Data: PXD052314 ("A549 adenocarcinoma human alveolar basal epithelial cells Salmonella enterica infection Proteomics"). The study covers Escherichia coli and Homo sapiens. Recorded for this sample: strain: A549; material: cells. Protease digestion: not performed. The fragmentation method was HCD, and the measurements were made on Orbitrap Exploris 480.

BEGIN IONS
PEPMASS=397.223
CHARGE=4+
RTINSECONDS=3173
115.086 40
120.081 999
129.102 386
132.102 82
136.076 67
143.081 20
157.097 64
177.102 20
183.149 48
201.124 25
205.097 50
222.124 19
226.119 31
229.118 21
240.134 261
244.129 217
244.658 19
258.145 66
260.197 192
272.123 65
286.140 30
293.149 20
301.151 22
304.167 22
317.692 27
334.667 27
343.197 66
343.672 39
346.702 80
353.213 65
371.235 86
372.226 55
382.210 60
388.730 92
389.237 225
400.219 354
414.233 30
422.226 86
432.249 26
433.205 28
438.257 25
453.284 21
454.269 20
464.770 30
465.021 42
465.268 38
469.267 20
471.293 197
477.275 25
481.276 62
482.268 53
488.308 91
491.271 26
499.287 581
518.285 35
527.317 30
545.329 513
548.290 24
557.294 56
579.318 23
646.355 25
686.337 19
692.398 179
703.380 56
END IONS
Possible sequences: {"ARGHYTIGKEIIDL": "90%"}
Mods: none | Molecular formula: C71H116N20O21 | Theoretical neutral mass: 1584.8624 Da | Bonds covered: 5 of 13 | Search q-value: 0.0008 | Residues whose order the peaks leave open: A1-H4, I7-E10, I11-D13
Assigned peaks: 422.226 = b4, 132.102 = y1, 136.076 = imm Y, 557.294 = b10^2, 343.672 = b6^2, 334.667 = b6-H2O^2, 548.290 = b10-H2O^2, 229.118 = y2-H2O, 293.149 = b5^2, 686.337 = b6
Apparently also in the isolation window: KDGVVFGVEKL (3+, m/z 397.56): 244.129 = b2, 260.197 = y2, 301.151 = b3, 389.237 = y3, 400.219 = b4, 488.308 = y4, 499.287 = b5, 545.329 = y5, 646.355 = b6, 692.398 = y6, 703.380 = b7